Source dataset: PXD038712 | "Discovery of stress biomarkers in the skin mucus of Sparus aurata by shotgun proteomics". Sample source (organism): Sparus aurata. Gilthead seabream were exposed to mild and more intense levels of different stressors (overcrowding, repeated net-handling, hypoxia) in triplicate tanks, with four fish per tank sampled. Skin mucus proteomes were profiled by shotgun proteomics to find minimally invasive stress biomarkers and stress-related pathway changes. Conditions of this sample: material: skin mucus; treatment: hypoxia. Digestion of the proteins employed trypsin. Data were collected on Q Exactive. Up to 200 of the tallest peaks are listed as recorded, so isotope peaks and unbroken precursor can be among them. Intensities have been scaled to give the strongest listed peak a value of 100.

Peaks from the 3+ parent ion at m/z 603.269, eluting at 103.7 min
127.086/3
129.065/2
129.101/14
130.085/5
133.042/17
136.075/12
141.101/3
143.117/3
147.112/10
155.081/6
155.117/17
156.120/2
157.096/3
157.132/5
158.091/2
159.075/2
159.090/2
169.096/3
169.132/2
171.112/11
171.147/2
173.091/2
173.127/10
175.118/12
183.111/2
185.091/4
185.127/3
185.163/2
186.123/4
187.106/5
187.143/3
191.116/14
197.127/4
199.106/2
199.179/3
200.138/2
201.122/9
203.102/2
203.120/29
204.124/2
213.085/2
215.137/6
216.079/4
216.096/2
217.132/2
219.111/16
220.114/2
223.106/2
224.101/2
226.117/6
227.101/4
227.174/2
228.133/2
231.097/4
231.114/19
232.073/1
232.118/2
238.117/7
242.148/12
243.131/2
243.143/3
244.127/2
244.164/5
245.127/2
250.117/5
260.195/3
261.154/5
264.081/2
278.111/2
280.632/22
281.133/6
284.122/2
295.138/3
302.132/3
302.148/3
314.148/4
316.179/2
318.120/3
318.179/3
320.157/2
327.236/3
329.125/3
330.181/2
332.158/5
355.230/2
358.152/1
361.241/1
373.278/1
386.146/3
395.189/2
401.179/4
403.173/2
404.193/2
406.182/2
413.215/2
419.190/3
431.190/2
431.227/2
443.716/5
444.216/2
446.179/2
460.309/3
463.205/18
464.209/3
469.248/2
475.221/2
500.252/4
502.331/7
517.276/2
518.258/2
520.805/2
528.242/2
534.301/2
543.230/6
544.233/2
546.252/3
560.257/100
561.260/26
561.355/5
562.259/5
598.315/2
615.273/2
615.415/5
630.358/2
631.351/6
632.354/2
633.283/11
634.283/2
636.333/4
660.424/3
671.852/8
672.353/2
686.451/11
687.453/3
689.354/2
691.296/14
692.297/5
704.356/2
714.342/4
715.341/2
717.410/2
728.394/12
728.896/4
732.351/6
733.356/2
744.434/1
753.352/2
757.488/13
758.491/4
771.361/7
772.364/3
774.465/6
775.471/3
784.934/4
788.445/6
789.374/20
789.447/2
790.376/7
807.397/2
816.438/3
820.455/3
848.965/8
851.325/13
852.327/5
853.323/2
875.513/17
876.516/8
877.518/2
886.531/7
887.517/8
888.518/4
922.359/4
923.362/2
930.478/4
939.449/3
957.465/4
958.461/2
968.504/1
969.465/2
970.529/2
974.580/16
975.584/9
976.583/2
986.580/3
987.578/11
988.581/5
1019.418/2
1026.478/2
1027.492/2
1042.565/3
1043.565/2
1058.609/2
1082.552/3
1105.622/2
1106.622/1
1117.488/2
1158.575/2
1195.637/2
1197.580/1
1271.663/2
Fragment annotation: 133.042 = imm. C(cam), 157.096 = a2, 158.091 = y1-NH3, 175.118 = y1, 185.091 = b2, 226.117 = internal GPA, 280.632 = y5++, 281.133 = y5++ isotope, 284.122 = internal SVD-H2O, 302.132 = internal SVD, 314.148 = b3-H2O, 318.120 = y2-NH3, 329.125 = internal PAC[Carbamidomethyl], 332.158 = b3, 386.146 = internal GPAC[Carbamidomethyl], 401.179 = b4-H2O, 406.182 = y3, 419.190 = b4, 431.227 = internal PFSV, 446.179 = y4-NH3, 463.205 = y4, 464.209 = y4 isotope, 500.252 = b5-H2O, 518.258 = b5, 543.230 = y5-NH3, 544.233 = y5-NH3 isotope, 546.252 = internal PFSVD, 560.257 = y5, 561.260 = y5 isotope, 562.259 = y5 2nd isotope, 615.273 = b6-H2O, 633.283 = b6, 634.283 = b6 isotope, 691.296 = y6, 692.297 = y6 isotope, 714.342 = b7-H2O, 715.341 = b7-H2O isotope, 732.351 = b7, 733.356 = b7 isotope, 771.361 = b8-H2O, 772.364 = b8-H2O isotope, 789.374 = b8, 790.376 = b8 isotope, 851.325 = y7, 852.327 = y7 isotope, 853.323 = y7 2nd isotope, 922.359 = y8, 923.362 = y8 isotope, 939.449 = b10-H2O, 957.465 = b10, 958.461 = b10 isotope, 1019.418 = y9, 1117.488 = b11
Sequence: SPFSVDVGPAC[Carbamidomethyl]MPGAC[Carbamidomethyl]R
P(correct): 0.99
Other candidates: none in contention
Modified residues: carbamidomethylation on C11 and carbamidomethylation on C16
Chemical formula: C75H118N22O24S3
Monoisotopic mass: 1806.7851 Da
Matched intensity: 39%
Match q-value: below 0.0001
Source protein: Filamin B (FLNB, A0A671XU40)
Position in protein: 438-454
Taxon: Sparus aurata
Neutral mass: 1806.785 Da
Probably co-isolated: FATEAAITILR/2 at m/z 603.35, with 219.111 = b2, 320.157 = b3, 502.331 = y4, 615.415 = y5, 686.451 = y6, 704.356 = b7, 757.488 = y7, 886.531 = y8, 987.578 = y9, 1058.609 = y10